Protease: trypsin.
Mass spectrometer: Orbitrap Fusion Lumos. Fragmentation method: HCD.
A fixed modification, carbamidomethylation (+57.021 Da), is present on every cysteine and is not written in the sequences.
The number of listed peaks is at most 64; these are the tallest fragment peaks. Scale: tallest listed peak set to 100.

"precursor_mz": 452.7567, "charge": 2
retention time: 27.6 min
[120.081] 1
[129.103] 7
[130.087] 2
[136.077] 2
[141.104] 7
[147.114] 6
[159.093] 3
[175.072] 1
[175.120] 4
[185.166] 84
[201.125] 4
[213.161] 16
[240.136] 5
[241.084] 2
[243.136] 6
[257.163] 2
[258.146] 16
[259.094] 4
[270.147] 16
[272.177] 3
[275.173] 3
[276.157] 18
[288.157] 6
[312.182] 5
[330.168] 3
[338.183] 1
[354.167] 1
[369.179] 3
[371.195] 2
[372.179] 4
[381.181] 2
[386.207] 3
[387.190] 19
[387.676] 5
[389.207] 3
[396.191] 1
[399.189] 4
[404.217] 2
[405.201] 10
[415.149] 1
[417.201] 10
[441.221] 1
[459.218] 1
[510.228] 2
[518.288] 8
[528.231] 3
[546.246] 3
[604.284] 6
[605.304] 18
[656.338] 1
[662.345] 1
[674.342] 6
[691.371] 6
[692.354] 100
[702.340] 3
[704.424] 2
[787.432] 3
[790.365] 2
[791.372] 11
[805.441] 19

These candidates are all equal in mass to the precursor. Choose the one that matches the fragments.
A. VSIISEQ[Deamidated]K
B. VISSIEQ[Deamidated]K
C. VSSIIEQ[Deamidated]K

B
The number of matched b and y ions is 5 for A, 7 for B and 5 for C.

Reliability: 90%
Annotation:
129.10,y_1-H2O
130.09,y_1-NH3
147.11,y_1
175.07,int. SS
185.17,a_2
201.13,int. IS
213.16,b_2
241.08,int. EQ[Deamidated]-H2O
243.14,int. IE
258.15,y_2-H2O
259.09,int. EQ[Deamidated]
270.15,int. ISS-H2O
276.16,y_2
288.16,int. ISS
330.17,int. SIE
354.17,int. IEQ[Deamidated]-H2O
372.18,int. IEQ[Deamidated]
387.19,y_3-H2O
405.20,y_3
417.20,int. SSIE
518.29,y_4
674.34,y_6-H2O
692.35,y_6
787.43,y_7-H2O
805.44,y_7